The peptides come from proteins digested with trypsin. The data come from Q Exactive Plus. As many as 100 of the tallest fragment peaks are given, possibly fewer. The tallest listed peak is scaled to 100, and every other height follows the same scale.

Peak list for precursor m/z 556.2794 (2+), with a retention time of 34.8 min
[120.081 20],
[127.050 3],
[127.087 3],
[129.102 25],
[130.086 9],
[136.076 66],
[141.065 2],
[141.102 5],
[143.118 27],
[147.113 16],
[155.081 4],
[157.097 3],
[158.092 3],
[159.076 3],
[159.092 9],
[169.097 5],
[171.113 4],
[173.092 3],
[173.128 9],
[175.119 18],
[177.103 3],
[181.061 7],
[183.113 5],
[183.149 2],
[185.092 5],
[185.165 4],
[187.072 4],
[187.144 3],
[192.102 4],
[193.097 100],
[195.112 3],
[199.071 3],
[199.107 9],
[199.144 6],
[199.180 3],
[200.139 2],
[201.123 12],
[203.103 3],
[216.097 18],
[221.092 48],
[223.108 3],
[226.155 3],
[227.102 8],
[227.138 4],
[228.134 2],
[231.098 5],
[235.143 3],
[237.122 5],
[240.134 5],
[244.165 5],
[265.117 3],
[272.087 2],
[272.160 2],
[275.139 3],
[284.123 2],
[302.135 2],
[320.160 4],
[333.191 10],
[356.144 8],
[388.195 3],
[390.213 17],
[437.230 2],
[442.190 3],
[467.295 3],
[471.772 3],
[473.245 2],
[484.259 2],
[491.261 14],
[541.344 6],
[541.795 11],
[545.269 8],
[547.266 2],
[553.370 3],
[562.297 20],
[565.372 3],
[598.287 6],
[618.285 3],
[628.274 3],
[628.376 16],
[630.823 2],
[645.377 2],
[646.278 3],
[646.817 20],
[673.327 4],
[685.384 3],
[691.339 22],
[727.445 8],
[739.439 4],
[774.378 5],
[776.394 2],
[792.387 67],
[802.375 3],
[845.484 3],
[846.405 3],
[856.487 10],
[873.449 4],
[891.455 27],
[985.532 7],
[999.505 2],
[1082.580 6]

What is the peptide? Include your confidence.
GYVTEATGWK - very likely, 90%

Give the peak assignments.
129.10 y1-H2O, 130.09 y1-NH3, 136.08 imm Y, 141.07 internal TG-H2O, 147.11 y1, 155.08 internal AT-H2O, 159.08 internal TG, 159.09 imm W, 173.09 internal AT, 173.13 internal VT-CO, 183.11 internal VT-H2O, 193.10 a2, 201.12 internal VT, 203.10 internal TE-CO, 221.09 b2, 231.10 internal TE, 284.12 internal TEA-H2O, 302.14 internal TEA, 320.16 b3, 333.19 y2, 390.21 y3, 437.23 y8-H2O 2+, 473.25 y4-H2O, 491.26 y4, 545.27 y5-NH3, 547.27 parent-H2O 2+, 562.30 y5, 673.33 y6-H2O, 691.34 y6, 774.38 y7-H2O, 792.39 y7, 873.45 y8-H2O, 891.46 y8